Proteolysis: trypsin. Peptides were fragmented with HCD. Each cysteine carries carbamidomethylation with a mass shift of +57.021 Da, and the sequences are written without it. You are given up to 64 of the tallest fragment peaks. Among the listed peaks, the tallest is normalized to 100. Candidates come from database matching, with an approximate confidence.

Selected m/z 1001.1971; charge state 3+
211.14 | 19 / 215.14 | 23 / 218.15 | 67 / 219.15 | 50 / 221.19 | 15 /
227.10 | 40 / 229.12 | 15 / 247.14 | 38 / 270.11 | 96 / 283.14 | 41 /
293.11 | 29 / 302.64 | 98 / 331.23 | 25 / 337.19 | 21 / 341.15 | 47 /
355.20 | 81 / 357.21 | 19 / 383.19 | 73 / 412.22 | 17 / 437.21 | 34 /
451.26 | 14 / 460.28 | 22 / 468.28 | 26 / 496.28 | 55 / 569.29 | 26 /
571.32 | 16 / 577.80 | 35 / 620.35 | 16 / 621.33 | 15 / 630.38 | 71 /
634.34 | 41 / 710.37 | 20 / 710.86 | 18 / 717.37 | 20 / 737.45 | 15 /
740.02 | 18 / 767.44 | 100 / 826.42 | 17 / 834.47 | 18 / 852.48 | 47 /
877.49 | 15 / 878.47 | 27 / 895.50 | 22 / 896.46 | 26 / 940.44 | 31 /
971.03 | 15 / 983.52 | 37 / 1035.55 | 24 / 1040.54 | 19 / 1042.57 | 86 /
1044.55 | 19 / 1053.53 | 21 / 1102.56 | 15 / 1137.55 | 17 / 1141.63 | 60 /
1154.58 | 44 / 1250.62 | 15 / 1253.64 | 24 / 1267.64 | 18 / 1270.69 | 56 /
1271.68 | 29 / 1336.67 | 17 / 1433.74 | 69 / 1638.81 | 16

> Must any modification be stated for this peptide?
No modifications to list.

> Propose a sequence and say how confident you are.
DGPLIDKLMGNLSTLYEVFQHGLEIAK - 99%

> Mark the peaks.
211.14 int(PL)
215.14 int(TL)
218.15 y2
219.15 int(VF-CO)
229.12 int(ID)
247.14 int(VF)
270.11 b3
293.11 int(YE)
331.23 y3
355.20 a4
357.21 int(IDK)
383.19 b4
437.21 int(HGLE)
460.28 y4
468.28 a5
496.28 b5
569.29 b11-NH3(2+)
571.32 y10(2+)
577.80 b11(2+)
630.38 y6
634.34 b12(2+)
717.37 y12(2+)
767.44 y7
834.47 b8-H2O
852.48 b8
877.49 y8-H2O
878.47 y8-NH3
895.50 y8
983.52 b9
1040.54 b10
1042.57 y9
1137.55 b11-NH3
1141.63 y10
1154.58 b11
1253.64 y22(2+)
1270.69 y11
1433.74 y12

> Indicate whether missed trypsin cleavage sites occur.
n = 1; after K7.

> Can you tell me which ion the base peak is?
m/z 767.44 = y7; the last 7 residues (HGLEIAK), charge 1+.

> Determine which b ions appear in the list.
b3, b4, b5, b8, b9, b10, b11 and b12.

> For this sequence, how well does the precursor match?
m/z (calc) = 1001.1950; error = +2.1 ppm.